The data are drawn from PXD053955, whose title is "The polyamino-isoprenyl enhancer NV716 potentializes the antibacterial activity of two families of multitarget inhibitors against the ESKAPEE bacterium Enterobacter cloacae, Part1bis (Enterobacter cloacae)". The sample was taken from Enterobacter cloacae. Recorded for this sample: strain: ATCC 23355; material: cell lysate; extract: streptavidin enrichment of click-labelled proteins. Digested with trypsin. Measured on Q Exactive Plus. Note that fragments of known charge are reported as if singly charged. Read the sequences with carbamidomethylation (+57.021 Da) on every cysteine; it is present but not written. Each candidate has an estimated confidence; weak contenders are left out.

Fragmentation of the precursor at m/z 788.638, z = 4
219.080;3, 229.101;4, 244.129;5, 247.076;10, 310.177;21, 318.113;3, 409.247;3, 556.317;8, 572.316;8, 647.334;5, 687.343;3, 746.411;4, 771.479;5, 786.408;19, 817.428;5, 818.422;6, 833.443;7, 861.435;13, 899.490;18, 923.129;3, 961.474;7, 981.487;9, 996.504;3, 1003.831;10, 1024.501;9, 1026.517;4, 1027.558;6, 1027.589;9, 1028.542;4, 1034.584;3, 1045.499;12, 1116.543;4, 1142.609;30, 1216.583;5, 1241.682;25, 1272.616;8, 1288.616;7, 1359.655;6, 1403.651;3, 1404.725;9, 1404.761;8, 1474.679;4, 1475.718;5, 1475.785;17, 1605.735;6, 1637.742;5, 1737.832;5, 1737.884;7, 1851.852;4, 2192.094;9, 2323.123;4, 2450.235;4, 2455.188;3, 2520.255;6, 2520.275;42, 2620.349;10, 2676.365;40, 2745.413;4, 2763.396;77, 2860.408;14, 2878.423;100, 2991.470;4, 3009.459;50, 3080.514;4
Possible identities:
#1 AAMDSGVATRPIEDFDAYVDKLTEFVYK [0.99]
Modified residues: none
Molecular formula: C142H215N33O46S
Monoisotopic mass: 3150.5220 Da
Cleavages seen: 17 of 27
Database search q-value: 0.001
Fragment annotation: 219.080 is internal MD-CO | 244.129 is internal DK | 247.076 is internal MD | 310.177 is y2 | 318.113 is internal AMD | 409.247 is y3 | 556.317 is y4 | 786.408 is y6 | 899.490 is y7 | 1003.831 is y26^3+ | 1027.589 is y8 | 1142.609 is y9 | 1241.682 is y10 | 1475.785 is y12 | 1737.884 is y14 | 2192.094 is y18 | 2520.275 is y21 | 2676.365 is y23 | 2745.413 is y24-H2O | 2763.396 is y24 | 2860.408 is y25-H2O | 2878.423 is y25 | 2991.470 is y26-H2O | 3009.459 is y26 | 3080.514 is y27